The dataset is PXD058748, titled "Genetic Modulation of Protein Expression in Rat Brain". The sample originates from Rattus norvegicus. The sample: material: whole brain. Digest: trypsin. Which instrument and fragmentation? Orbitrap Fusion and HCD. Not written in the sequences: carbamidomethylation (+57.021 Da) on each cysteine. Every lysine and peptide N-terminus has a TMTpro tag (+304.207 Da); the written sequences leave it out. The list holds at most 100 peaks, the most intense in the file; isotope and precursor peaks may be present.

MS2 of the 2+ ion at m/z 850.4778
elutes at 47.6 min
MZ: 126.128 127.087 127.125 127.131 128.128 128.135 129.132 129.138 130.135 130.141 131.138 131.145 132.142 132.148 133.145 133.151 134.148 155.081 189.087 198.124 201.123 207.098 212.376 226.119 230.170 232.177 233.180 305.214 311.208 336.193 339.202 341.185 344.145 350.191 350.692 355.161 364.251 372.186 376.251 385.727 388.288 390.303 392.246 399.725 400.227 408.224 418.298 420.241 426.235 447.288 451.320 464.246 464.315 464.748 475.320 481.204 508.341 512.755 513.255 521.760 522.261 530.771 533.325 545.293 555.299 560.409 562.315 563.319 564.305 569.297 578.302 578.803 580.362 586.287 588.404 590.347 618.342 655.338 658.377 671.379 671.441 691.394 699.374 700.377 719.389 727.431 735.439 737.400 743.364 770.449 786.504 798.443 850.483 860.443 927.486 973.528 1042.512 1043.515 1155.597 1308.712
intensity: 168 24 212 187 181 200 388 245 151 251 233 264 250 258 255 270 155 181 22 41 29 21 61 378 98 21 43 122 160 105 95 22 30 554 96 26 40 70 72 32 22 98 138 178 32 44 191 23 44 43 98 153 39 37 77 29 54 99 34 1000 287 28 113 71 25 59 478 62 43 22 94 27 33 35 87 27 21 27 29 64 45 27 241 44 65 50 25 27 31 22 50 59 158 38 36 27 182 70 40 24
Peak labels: 451.320: y1 +K, 580.362: y2 +E, 727.431: y3 +F, 1308.712: y8, 392.246: b1 +S, 618.342: b3 +PE, 860.443: b5 +QN, 973.528: b6 +L, 364.251: a1, 590.347: a3, 850.483: precursor++, 305.214: intact tag, 126.128: tag reporter, 127.125: tag reporter, 127.131: tag reporter, 128.128: tag reporter, 128.135: tag reporter, 129.132: tag reporter, 129.138: tag reporter, 130.135: tag reporter, 130.141: tag reporter, 131.138: tag reporter, 131.145: tag reporter, 132.142: tag reporter, 132.148: tag reporter, 133.145: tag reporter, 133.151: tag reporter, 134.148: tag reporter
Sequence: SPEQNLFEK [0.90]
Formula: C64[13C]14H124N14[15N]4O23; Calculated monoisotopic mass: 1698.9438 Da; Error: -1.6 ppm; Matched intensity: 39%; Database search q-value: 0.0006; Organism: Rattus norvegicus; Order not shown by the fragments: P2-E3, Q4-N5